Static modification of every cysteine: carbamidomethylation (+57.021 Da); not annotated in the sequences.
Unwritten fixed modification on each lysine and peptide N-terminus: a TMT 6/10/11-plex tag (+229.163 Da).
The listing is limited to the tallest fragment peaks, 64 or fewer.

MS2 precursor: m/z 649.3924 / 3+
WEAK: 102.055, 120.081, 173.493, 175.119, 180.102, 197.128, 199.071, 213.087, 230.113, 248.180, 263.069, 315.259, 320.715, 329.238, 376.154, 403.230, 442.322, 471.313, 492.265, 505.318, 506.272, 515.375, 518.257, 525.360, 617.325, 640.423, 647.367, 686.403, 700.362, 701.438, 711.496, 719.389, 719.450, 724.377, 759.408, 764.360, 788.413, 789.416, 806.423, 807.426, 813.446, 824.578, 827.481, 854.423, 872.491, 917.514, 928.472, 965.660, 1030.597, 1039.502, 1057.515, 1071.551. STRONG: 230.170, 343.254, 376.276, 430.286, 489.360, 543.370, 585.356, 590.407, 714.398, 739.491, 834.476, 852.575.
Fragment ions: 102.055: imm E | 197.128: PV internal | 230.170: tag ion | 263.069: M(+15.99)D internal | 315.259: a1 | 343.254: b1 | 376.154: LM(+15.99)D internal | 376.276: y1 | 430.286: b2 | 489.360: y2 | 515.375: a3 | 525.360: b3-H2O | 543.370: b3 | 590.407: y3 | 640.423: b4 | 701.438: y4-H2O | 711.496: a5 | 719.450: y4 | 739.491: b5 | 824.578: a6 | 834.476: y5 | 852.575: b6 | 917.514: y6-CH4SO | 965.660: b7 | 1030.597: y7-CH4SO
Candidates, best first:
  ISLPVILM(+15.99)DETLK, probability 99%
PTMs: oxidation on M8
Calculated monoisotopic mass: 1945.1575 Da
Precursor mass error: -1.1 ppm
Explained intensity: 58%
Backbone bonds with an ion: 12 of 12
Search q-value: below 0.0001
Precursor neutral mass: 1945.155 Da
Stretches of unproven order: none
Likely interfering peptide: LQNEIEDLM(+15.99)VDVER (3+, m/z 650.00): 175.119: y1 | 403.230: y3 | 471.313: b2 | 518.257: y4 | 585.356: b3 | 617.325: y5 | 714.398: b4 | 764.360: y6 | 827.481: b5 | 1071.551: b7

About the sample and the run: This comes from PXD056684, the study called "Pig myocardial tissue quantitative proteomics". Sample species: Sus scrofa domesticus. Recorded for this sample: strain: Large White; material: myocardial tissue. Digestion was done with trypsin. The spectra come from Orbitrap Fusion, and fragmentation was by HCD.